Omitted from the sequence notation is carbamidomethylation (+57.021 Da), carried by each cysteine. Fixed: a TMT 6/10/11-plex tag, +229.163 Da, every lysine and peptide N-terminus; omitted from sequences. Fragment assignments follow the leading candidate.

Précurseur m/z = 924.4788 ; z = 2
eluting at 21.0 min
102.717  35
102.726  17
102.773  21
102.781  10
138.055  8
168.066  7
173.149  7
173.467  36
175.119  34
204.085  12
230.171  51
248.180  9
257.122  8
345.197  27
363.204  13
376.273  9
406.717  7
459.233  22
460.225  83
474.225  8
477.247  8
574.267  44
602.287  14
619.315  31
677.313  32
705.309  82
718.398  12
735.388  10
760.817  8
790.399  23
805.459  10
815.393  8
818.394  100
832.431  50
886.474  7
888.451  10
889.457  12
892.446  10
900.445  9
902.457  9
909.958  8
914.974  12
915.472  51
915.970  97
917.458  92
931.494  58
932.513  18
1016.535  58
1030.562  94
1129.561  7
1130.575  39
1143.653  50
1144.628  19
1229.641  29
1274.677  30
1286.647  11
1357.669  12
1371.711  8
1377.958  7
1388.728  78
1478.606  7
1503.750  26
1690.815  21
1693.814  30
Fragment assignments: y1 +R = 175.119; y3 +ST = 363.204; y6 +GAQ = 619.315; y8 +NV = 832.431; y9 +V = 931.494; y10 +V = 1030.562; y11 +I = 1143.653; y12 +M = 1274.677; y13 +N = 1388.728; y14 +D = 1503.750; b1 +D = 345.197; b2 +D = 460.225; b3 +N = 574.267; b4 +M = 705.309; b5 +I = 818.394; b6 +V = 917.458; b7 +V = 1016.535; b8 +N = 1130.575; b9 +V = 1229.641; b10 +G = 1286.647; y4-NH3 = 474.225; y6-NH3 = 602.287; y8-NH3 = 815.393; y13-NH3 = 1371.711; b6-NH3 = 900.445; a4 = 677.313; a5 = 790.399; prec-H2O++ = 915.472; prec-NH3++ = 915.970; internal GAQ = 257.122; whole tag = 230.171
Putative peptide: DDNMIVVNVGAQSTR
ID confidence: 99%
Runners-up: none
Modified residues: only the fixed ones; Elemental formula: C73[13C]4H131N22[15N]O27S; Theoretical neutral mass: 1846.9410 Da; Precursor error: +1.1 ppm; Matched intensity: 75%; Cleavages seen: 12 of 14; Measured neutral mass: 1846.943 Da

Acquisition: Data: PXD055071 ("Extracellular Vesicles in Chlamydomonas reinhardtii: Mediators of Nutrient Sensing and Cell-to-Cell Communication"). The material is from Chlamydomonas reinhardtii. Sample conditions: material: extracellular vesicles from culture medium. The protein sample was treated with trypsin for digestion. The fragmentation method was HCD, and the measurements were made on Orbitrap Fusion.